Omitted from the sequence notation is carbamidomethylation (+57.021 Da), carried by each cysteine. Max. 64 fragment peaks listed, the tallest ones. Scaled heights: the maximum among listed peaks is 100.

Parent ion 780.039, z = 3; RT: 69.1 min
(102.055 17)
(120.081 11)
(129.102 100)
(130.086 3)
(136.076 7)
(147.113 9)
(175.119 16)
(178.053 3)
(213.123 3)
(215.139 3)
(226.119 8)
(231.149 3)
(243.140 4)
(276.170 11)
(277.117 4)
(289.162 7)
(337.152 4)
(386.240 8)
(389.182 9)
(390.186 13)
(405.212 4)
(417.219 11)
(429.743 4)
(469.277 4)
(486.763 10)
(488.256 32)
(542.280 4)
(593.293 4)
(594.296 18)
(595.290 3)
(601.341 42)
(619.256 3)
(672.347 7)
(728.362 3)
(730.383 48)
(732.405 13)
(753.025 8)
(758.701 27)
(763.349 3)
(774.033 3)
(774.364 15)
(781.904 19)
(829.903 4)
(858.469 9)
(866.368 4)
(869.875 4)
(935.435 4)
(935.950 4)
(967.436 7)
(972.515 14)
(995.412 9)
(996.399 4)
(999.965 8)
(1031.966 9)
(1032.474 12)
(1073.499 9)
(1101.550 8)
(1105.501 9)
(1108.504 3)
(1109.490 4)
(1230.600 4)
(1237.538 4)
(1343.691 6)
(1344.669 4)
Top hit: KFEEM(+15.99)NAELEENKELAQNR (0.99)
PTMs: oxidation on M5
Matched intensity: 58%
Cleavages seen: 15 of 18
Protein: E3 ubiquitin-protein ligase BRE1A (RNF20, Q5VTR2)
Stretches of unproven order: E4-A7
What each peak is: y6 at 730.383, y5 at 601.341, y4 at 488.256, precursor-CH4SO^3+ at 758.701, imm E at 102.055, y1 at 175.119, precursor-NH3^3+ at 774.364, y8 at 972.515, y17^2+ isotope at 1032.474, imm F at 120.081, y3 at 417.219, b2 at 276.170, y8^2+ at 486.763, b18-H2O^2+ at 1073.499, y18^2+ at 1105.501, b8 at 995.412, y7 at 858.469, y17^2+ at 1031.966, y17-CH4SO^2+ at 999.965, y9 at 1101.550, y16^2+ at 967.436, y2 at 289.162, y11^2+ at 672.347, y11 at 1343.691, b3 at 405.212, y7^2+ at 429.743, y9-H2O^2+ at 542.280, b10 at 1237.538, int FE at 277.117, y10 at 1230.600, b7 at 866.368, precursor-H2O^3+ at 774.033, b9 at 1108.504, y12-NH3^2+ at 728.362

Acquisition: The sample originates from Homo sapiens. Protease for the digest: trypsin. Fragmentation technique: HCD.